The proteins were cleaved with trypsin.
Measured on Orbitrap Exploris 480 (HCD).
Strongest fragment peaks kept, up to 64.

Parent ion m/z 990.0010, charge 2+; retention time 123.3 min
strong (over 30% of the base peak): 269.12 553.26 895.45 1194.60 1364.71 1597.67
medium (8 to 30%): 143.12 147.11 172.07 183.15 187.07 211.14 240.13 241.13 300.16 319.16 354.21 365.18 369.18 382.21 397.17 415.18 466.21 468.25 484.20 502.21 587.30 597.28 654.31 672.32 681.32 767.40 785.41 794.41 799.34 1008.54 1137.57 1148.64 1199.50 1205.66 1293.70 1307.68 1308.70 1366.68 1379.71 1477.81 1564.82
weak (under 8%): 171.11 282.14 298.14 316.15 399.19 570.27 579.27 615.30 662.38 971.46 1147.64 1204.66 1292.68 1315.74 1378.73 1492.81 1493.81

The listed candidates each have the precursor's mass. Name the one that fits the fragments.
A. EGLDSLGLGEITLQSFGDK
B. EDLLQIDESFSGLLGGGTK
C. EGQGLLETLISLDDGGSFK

Pick A, EGLDSLGLGEITLQSFGDK. How many b and y ions match? 21 for A, 1 for B and 2 for C.

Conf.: near certain
Identified fragments: y11 1194.60, y13 1364.71, y8 895.45, y5 553.26, y9 1008.54, y12 1307.68, b5-H2O 484.20, y6 681.32, b7-H2O 654.31, y10 1137.57, y14 1477.81, y7 794.41, b7 672.32, b2 187.07, y3 319.16, b6-H2O 597.28, b5 502.21, b4-H2O 397.17, b8 785.41, a6 587.30, b3 300.16, y1 147.11, b4 415.18, b8-H2O 767.40, y15 1564.82, internal GL-CO 143.12, b3-H2O 282.14, b6 615.30, internal LDS 316.15, b10 971.46, internal LDS-H2O 298.14, internal GL 171.11